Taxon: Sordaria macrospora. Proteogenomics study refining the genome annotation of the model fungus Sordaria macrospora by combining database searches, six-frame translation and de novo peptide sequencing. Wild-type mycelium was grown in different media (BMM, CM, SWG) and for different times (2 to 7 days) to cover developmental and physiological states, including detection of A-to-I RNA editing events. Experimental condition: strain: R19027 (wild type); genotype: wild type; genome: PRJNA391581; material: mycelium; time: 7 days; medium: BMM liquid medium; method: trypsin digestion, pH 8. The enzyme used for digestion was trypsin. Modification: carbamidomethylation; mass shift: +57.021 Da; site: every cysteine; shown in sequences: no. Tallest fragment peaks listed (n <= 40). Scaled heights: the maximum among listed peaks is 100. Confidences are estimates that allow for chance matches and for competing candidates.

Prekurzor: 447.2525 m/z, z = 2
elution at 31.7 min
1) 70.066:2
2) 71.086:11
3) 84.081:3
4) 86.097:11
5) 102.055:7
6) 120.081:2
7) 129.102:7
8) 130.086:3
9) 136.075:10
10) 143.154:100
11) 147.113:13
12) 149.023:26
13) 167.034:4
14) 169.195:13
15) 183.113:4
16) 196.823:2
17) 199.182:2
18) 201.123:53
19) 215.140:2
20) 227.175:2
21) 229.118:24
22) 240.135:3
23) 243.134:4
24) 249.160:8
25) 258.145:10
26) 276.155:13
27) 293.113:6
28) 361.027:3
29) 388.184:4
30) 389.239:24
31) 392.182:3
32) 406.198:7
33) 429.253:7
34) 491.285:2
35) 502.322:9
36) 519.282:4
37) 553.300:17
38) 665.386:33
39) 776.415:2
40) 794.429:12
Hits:
1. VEYLLEK 99%
Calculated mass: 892.4906 Da
Matched intensity: 57%
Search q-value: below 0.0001
Order not shown by the fragments: none
Fragment matches:
84.081,immonium K-NH3
86.097,immonium L/I
102.055,immonium E
129.102,y1-H2O
130.086,y1-NH3
136.075,immonium Y
147.113,y1
199.182,internal LL-CO
201.123,a2
215.140,internal LE-CO
227.175,internal LL
229.118,b2
243.134,internal LE
258.145,y2-H2O
276.155,y2
293.113,internal EY
388.184,internal EYL-H2O
389.239,y3
392.182,b3
406.198,internal EYL
502.322,y4
519.282,internal EYLL
665.386,y5
776.415,y6-H2O
794.429,y6